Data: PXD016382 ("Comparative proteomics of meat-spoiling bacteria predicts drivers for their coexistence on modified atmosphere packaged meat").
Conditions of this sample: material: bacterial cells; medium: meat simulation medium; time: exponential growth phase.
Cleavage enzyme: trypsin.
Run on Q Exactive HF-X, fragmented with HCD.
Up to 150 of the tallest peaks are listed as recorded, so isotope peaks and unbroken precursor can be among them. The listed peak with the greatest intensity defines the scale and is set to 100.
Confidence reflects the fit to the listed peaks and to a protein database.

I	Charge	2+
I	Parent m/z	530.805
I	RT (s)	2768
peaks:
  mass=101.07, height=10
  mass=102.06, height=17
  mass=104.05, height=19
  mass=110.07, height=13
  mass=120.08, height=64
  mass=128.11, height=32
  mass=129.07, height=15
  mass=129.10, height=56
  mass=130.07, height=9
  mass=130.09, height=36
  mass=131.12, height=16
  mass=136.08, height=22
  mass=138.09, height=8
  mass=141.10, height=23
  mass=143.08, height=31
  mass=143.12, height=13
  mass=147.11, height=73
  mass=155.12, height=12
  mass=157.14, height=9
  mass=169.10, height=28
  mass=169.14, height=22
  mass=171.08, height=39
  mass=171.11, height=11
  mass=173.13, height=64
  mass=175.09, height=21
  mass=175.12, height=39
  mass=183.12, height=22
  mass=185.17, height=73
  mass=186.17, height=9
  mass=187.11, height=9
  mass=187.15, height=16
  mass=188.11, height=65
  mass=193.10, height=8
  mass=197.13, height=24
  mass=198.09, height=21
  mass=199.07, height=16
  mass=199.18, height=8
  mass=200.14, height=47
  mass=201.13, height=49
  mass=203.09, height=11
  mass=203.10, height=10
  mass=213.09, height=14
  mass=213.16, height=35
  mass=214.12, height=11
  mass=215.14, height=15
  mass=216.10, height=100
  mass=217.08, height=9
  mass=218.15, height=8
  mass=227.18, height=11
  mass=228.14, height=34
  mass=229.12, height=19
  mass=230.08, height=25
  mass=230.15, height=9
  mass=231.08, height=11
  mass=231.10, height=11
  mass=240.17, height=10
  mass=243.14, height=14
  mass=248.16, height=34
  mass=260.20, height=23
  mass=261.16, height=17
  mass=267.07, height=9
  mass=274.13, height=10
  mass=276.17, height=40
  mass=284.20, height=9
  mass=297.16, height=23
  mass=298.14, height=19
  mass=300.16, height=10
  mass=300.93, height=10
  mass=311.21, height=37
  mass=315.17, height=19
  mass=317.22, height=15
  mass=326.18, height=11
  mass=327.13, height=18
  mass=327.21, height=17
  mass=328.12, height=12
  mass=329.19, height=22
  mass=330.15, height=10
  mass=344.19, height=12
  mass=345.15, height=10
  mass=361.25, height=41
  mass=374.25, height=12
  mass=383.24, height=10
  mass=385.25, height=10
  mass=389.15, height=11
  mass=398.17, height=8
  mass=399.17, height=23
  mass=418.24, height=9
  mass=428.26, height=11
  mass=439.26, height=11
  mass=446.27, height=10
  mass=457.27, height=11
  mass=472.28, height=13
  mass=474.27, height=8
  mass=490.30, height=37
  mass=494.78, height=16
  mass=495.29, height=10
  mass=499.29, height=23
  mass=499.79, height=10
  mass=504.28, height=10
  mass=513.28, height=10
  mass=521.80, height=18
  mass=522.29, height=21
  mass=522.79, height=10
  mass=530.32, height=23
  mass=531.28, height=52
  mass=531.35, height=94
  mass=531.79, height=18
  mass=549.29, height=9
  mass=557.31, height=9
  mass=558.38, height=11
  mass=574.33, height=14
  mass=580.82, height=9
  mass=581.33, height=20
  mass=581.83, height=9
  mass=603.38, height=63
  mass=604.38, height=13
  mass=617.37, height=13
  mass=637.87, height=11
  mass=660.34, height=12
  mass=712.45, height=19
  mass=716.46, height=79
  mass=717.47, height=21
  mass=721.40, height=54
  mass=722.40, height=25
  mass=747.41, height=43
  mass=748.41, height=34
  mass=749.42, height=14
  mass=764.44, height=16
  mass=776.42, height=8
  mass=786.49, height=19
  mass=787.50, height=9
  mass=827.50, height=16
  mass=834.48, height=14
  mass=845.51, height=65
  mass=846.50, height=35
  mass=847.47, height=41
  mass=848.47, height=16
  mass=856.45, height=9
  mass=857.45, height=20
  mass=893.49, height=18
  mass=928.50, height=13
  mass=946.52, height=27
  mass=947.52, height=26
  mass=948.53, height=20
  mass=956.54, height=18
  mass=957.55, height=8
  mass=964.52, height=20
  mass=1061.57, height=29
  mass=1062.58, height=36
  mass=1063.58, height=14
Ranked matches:
  NTELLETLK (0.99)
PTMs: none; Monoisotopic mass: 1059.5812 Da; Intensity explained: 26%; Precursor neutral mass: 1059.595 Da; Order taken from the database: N1-T2
Peaks accounted for:
- y1, 147.11
- y2, 260.20
- y3, 361.25
- y4, 490.30
- y5, 603.38
- y6, 716.46
- y7, 845.51
- b2, 216.10
- b3, 345.15
- y1-18, 129.10
- y1-17, 130.09
- y4-18, 472.28
- y7-18, 827.50
- b2-18, 198.09
- b2-17, 199.07
- b3-18, 327.13
- b3-17, 328.12
- a2, 188.11
- precursor-18^2+, 521.80
- precursor-17^2+, 522.29
- int. TEL-18, 326.18
- int. TEL, 344.19
- int. TELL, 457.27
- imm. E, 102.06
- precursor-17^2+ isotope, 522.79
- y5 isotope, 604.38
- y6 isotope, 717.47
Another precursor seems to contribute: VTNLVNTVSELKDR, charge 3, m/z 529.97; its peaks: y1 175.12, b2 201.13, b3 315.17, y3 418.24, b4 428.26, y6 747.41, y8 947.52, y9 1061.57